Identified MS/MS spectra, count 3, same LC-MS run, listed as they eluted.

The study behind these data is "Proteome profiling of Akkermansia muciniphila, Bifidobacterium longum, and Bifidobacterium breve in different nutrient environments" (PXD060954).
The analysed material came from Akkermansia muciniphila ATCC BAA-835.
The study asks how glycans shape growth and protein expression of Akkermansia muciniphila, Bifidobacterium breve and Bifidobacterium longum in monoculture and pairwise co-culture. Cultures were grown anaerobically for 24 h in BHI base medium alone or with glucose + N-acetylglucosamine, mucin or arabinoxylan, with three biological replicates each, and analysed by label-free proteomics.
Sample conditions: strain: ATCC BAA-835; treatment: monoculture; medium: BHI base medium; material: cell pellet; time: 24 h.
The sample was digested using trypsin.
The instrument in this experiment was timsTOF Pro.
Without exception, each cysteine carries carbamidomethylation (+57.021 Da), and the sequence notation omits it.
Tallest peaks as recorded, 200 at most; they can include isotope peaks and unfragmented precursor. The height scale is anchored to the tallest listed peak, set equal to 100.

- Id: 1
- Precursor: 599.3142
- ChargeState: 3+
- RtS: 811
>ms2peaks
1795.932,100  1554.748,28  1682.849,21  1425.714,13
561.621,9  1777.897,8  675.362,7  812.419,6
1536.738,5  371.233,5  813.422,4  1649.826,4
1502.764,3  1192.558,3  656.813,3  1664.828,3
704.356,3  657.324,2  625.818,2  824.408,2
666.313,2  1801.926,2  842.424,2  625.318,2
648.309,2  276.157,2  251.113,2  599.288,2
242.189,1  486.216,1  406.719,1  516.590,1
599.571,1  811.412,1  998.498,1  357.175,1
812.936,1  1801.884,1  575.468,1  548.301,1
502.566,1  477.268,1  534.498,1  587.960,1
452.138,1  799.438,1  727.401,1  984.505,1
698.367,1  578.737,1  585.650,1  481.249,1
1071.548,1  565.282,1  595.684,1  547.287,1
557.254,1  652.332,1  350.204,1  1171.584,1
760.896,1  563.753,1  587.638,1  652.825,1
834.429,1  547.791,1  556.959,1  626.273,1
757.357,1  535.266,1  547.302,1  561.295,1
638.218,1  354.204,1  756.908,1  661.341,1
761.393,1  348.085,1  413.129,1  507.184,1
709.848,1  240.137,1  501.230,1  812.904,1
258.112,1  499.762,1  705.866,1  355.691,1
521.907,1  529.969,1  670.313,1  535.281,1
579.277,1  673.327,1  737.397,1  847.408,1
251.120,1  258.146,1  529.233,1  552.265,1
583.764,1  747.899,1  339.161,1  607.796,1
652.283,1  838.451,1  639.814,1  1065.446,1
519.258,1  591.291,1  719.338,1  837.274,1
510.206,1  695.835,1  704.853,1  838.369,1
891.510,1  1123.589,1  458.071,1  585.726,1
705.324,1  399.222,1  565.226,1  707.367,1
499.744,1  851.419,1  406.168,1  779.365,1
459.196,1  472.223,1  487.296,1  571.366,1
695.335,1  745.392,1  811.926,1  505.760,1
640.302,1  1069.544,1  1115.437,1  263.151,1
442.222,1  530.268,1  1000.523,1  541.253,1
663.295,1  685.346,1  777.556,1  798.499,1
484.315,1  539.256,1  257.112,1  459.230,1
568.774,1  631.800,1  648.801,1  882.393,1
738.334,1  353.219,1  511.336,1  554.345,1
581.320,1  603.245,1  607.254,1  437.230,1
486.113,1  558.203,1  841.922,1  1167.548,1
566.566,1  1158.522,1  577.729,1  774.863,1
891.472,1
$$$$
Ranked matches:
#1 LKELNEAWHQASLEK	99%
Monoisotopic mass: 1794.9264 Da
Precursor neutral mass: 1794.921 Da
Ions assigned: 242.189 -> b2, 258.146 -> y2-H2O, 276.157 -> y2, 353.219 -> b3-H2O, 354.204 -> b3-NH3, 355.691 -> b6-NH3++, 357.175 -> internal ELN, 371.233 -> b3, 406.719 -> y7++, 484.315 -> b4, 486.216 -> internal ELNE, 499.762 -> y8++, 535.281 -> y9++, 547.302 -> y5, 561.295 -> b9++, 561.621 -> y14+++, 581.320 -> b5-NH3, 591.291 -> y10-NH3++, 625.318 -> b10++, 625.818 -> b10++ 13C, 648.309 -> y11-NH3++, 652.332 -> b11-NH3++, 656.813 -> y11++, 675.362 -> y6, 695.335 -> b12-H2O++, 695.835 -> b12-NH3++, 704.356 -> b12++, 704.853 -> b12++ 13C, 727.401 -> b6, 760.896 -> b13++, 761.393 -> b13++ 13C, 812.419 -> y7, 813.422 -> y7 13C, 841.922 -> y14++, 984.505 -> b8, 998.498 -> y8, 1069.544 -> y9, 1425.714 -> y12, 1502.764 -> b13-H2O, 1536.738 -> y13-H2O, 1554.748 -> y13, 1649.826 -> b14, 1664.828 -> y14-H2O, 1682.849 -> y14, 1795.932 -> precursor

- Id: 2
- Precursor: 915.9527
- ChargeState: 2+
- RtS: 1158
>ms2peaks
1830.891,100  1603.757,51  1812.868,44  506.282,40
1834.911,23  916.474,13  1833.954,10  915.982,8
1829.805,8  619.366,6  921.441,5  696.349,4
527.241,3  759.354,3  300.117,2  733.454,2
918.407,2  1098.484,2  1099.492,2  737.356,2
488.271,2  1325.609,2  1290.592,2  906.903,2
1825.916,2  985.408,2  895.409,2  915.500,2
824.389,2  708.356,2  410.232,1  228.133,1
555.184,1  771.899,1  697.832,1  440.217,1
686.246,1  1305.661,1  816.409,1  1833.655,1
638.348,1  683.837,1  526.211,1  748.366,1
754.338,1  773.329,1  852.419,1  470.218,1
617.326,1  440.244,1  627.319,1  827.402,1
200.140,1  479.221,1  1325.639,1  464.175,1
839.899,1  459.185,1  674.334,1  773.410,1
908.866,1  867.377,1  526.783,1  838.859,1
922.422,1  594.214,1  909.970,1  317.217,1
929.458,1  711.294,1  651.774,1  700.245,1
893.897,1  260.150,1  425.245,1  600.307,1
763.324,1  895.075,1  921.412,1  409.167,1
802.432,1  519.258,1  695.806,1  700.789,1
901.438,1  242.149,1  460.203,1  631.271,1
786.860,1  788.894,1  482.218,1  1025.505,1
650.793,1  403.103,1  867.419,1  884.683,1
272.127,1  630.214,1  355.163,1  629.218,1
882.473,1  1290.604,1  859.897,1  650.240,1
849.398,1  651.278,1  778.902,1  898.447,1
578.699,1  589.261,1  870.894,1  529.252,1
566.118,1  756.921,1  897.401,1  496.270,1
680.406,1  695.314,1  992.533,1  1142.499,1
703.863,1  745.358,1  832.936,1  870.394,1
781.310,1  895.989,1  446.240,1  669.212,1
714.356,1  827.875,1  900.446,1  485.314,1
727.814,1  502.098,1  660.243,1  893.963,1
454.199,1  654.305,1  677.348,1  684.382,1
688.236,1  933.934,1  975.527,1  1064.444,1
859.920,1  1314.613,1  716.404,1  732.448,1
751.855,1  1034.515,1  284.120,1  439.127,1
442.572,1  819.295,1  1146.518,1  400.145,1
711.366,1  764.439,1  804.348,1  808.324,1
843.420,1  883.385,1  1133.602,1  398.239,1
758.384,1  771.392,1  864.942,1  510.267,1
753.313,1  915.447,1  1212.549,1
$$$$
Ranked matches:
#1 QVPDSPECWLIPPHR	90%
Monoisotopic mass: 1829.8883 Da
Precursor neutral mass: 1829.891 Da
Ions assigned: 200.140 -> a2, 228.133 -> b2, 300.117 -> internal PDS, 440.217 -> b4, 488.271 -> y4-H2O, 506.282 -> y4, 526.211 -> internal PDSPE, 527.241 -> b5, 619.366 -> y5, 686.246 -> internal PDSPEC, 696.349 -> y11++, 732.448 -> y6, 1325.609 -> b11, 1603.757 -> y13, 1830.891 -> precursor

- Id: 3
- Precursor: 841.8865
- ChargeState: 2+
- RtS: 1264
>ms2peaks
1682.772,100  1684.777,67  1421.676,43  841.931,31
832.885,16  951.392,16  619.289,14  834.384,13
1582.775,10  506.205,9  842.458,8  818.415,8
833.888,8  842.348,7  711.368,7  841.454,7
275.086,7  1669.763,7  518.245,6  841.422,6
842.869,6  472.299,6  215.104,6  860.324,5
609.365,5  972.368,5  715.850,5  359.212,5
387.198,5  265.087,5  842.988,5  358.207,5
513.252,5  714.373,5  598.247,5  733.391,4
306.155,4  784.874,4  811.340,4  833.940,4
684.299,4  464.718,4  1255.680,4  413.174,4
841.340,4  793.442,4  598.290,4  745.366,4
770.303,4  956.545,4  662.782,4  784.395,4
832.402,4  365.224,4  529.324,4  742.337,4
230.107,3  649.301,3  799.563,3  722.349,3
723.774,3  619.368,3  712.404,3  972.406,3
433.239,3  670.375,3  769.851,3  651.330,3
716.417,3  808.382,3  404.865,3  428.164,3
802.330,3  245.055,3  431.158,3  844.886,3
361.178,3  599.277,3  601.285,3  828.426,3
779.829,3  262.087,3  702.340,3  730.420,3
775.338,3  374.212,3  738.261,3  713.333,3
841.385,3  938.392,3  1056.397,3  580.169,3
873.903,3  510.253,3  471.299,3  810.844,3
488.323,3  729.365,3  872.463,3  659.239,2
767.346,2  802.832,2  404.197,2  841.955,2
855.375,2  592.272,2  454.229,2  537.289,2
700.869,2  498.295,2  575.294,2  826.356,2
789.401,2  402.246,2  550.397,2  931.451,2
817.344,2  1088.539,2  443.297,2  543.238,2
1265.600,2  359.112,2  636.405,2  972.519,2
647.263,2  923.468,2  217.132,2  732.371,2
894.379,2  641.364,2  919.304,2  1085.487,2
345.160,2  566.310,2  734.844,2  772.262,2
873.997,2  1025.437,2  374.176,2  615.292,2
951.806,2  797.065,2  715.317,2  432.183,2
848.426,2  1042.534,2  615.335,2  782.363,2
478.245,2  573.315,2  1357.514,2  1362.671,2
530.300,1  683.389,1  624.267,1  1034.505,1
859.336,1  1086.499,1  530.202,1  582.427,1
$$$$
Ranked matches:
#1 TCPFILGPCFEGER	90%
Monoisotopic mass: 1681.7592 Da
Precursor neutral mass: 1681.758 Da
Ions assigned: 262.087 -> b2, 361.178 -> y3, 506.205 -> b4, 601.285 -> b5-H2O, 619.289 -> b5, 702.340 -> y12-H2O++, 714.373 -> b6-H2O, 732.371 -> b6, 782.363 -> y13-H2O++, 789.401 -> b7, 832.885 -> precursor-H2O++, 894.379 -> y7, 951.392 -> y8, 1421.676 -> y12